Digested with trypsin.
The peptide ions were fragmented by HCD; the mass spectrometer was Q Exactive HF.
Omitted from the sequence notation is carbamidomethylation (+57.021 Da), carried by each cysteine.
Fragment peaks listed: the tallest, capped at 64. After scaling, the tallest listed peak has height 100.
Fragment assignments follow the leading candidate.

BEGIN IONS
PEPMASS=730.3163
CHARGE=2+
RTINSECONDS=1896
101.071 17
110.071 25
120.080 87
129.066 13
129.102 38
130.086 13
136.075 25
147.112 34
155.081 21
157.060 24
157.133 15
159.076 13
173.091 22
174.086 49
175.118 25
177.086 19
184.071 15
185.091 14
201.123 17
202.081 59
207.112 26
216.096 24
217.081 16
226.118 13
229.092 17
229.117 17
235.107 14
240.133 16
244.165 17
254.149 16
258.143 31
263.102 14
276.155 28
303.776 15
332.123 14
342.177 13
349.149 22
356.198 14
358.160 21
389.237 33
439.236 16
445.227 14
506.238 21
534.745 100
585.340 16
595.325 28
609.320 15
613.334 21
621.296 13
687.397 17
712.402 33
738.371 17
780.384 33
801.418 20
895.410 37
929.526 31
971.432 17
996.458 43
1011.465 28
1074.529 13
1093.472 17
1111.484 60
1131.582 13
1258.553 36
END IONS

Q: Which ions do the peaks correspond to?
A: 147.112: y1; 276.155: y2; 389.237: y3; 609.320: y5; 780.384: y7; 895.410: y8; 996.458: y9; 1111.484: y10; 1258.553: y11; 202.081: b2; 349.149: b3; 129.102: y1-H2O; 130.086: y1-NH3; 258.143: y2-H2O; 1093.472: y10-H2O; 184.071: b2-H2O; 332.123: b3-NH3; 174.086: a2; 207.112: int. SF-CO; 217.081: int. DT; 229.092: int. GNG; 235.107: int. SF; 263.102: int. FD; 120.080: imm F; 136.075: imm Y

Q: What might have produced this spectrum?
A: NSFDTDGNGYIEK 0.99

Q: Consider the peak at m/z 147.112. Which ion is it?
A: The ion at m/z 147.112 is y1, corresponding to the last residue (K), charge 1+.